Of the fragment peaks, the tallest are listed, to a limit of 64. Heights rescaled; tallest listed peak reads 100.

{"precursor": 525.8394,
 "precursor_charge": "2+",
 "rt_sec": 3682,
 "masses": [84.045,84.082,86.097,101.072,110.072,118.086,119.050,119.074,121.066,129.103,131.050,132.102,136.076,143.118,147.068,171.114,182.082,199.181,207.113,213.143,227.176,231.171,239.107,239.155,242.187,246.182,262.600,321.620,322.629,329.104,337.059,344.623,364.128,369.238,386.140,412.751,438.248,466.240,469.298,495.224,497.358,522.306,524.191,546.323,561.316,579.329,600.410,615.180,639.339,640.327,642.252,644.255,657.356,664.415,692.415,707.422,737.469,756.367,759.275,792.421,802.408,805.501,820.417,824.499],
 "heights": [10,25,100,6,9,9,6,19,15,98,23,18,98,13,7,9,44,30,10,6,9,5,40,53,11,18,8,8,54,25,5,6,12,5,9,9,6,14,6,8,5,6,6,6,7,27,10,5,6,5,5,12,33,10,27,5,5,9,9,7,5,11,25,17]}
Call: LLSHAGILKV (prob. 99%)
Mods: none | Error: +4.3 ppm | Explained intensity: 30% | Order not fixed by the main ion series: none
Fragment assignments: 118.086 = y1, 246.182 = y2, 600.410 = y6, 737.469 = y7, 369.238 = y7++, 824.499 = y8, 412.751 = y8++, 469.298 = y9++, 227.176 = b2, 522.306 = b5, 579.329 = b6, 692.415 = b7, 805.501 = b8, 561.316 = b6-H2O, 199.181 = a2, 664.415 = a7, 84.082 = imm(K-NH3), 86.097 = imm(L/I), 110.072 = imm(H)

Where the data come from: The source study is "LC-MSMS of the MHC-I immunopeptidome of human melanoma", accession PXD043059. The sample was taken from Homo sapiens. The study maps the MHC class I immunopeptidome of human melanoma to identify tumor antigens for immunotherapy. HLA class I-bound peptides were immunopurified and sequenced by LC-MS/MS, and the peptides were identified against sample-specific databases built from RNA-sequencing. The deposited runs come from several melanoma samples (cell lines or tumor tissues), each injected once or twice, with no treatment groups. Conditions of this sample: extract: MHC class I immunoprecipitated peptides. The peptides under study were measured in the absence of a protease digestion step. Instrument used: orbitrap.